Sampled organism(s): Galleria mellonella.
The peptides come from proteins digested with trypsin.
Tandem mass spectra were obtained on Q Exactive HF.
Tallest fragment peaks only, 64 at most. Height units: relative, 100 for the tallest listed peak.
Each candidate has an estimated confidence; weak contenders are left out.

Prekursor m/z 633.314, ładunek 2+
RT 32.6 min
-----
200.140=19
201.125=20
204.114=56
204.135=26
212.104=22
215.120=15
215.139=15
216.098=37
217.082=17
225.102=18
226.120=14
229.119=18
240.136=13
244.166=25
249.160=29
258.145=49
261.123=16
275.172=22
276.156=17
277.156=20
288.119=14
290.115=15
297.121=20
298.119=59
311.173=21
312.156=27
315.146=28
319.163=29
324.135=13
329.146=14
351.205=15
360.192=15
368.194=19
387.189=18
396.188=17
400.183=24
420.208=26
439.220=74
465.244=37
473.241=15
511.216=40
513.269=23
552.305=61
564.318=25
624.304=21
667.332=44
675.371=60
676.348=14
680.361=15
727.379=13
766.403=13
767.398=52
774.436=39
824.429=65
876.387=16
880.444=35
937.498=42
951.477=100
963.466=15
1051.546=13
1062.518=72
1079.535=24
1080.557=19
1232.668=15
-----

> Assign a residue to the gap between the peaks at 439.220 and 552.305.
Taking the difference yields 113.085, in agreement with leucine or isoleucine (L/I), residue mass 113.084.

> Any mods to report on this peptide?
No, none.

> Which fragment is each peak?
276.156 → y2
439.220 → y3
552.305 → y4
667.332 → y5
766.403 → y6
880.444 → y7
951.477 → y8
1079.535 → y9
315.146 → b2
258.145 → y2-H2O
1062.518 → y9-NH3
298.119 → b2-NH3
624.304 → precursor-H2O^2
329.146 → internal NVD
400.183 → internal ANVD

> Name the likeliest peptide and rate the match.
WQANVDLYEK (confident, 99%)